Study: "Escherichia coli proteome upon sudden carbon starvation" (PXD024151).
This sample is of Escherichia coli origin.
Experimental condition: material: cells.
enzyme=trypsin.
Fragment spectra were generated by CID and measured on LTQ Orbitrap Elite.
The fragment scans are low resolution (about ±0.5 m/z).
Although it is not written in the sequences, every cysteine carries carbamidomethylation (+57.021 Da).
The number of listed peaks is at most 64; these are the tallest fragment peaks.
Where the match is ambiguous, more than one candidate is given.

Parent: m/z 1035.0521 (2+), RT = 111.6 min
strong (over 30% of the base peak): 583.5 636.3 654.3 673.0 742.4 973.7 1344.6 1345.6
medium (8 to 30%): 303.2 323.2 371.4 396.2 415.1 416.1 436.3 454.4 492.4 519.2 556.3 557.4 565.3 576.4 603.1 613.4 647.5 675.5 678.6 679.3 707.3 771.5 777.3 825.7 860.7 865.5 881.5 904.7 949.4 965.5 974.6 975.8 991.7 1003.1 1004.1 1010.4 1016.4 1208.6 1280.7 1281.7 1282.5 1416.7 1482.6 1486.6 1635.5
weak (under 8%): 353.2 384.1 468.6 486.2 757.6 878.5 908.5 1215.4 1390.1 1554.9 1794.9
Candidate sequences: {"[-17.0265]-QQLTEAAPPLPVVSVPHM[+15.9949]R": "90%"}
Modifications: cyclisation to pyroglutamate on the N-terminus and oxidation on M18; Chemical formula: C92H149N25O27S; Calculated mass: 2068.0775 Da; Share of listed intensity explained: 43%; Taxon: Escherichia coli; Residues whose order the peaks leave open: Q1-L3, P8-L10, P11-V13, S14-V15, P16-R19
Fragment annotation:
1344.6	y12
1345.6	y12 isotope
742.4	y6
636.3	b6-H2O
654.3	b6
673.0	y12 2+
583.5	b5
556.3	y4
707.3	b7-H2O
565.3	b5-H2O
454.4	b4
436.3	b4-H2O
519.2	y9 2+
1486.6	y14
353.2	b3